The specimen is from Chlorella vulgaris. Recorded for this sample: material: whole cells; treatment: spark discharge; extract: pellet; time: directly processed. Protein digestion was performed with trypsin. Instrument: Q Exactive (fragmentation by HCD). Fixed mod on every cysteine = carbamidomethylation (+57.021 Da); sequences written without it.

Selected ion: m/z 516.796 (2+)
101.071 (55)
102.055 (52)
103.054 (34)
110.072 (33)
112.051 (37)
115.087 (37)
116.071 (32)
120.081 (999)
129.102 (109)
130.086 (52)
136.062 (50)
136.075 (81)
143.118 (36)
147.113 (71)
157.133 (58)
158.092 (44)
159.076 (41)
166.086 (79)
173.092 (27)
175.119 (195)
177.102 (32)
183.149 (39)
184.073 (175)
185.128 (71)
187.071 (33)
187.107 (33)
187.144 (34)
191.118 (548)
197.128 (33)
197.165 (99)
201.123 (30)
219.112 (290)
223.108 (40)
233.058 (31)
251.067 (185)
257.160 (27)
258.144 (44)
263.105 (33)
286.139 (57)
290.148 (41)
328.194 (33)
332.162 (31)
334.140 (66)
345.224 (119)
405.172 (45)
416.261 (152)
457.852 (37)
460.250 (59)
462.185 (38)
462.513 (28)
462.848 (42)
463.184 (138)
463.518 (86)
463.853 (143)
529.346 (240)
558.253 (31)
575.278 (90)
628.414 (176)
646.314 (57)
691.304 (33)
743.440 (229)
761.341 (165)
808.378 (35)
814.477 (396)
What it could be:
  AFADVLAAVR | 99%
Mods: none; Elemental formula: C47H77N13O13; Theoretical neutral mass: 1031.5764 Da; Matched intensity: 58%; Species: Chlorella vulgaris; Order not shown by the fragments: A1-F2, A8-V9
Matched peaks:
immonium F	120.08
y1-17	158.09
int AD-28	159.08
y1	175.12
int AD	187.07
a2	191.12
b2	219.11
y2-17	257.16
int ADV	286.14
b3	290.15
y3-17	328.19
int FAD	334.14
y3	345.22
b4	405.17
y4	416.26
y5	529.35
y6	628.41
y7	743.44
y8	814.48
Likely co-fragmented peptide: LAEFNPLDADDVAR, 3+, precursor 515.92. Ions: b2 185.13, y4 460.25, b5 575.28, y6 646.31, y7 761.34